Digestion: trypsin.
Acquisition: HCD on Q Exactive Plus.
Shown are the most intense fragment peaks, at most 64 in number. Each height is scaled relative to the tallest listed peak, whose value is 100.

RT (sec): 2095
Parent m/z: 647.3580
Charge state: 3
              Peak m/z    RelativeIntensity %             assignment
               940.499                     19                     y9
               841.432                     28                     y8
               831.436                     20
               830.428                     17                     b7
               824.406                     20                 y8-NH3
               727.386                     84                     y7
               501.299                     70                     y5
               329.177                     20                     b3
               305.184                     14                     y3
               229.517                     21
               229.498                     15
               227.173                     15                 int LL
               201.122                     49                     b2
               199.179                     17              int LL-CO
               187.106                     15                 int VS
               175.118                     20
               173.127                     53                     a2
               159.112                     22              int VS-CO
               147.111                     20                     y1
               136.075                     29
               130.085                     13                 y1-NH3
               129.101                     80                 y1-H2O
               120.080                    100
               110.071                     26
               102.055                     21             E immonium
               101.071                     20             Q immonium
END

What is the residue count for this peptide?
A total of 18 residues.

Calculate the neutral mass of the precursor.
The value is 1939.052 Da, the product of (m/z − 1.00728) and 3.

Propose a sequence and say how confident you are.
SLQLLM[+15.9949]QVAVNPEPVSAK (99%)

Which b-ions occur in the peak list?
b2, b3 and b7.

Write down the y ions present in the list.
y1, y3, y5, y7, y8 and y9.

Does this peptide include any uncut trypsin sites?
Zero.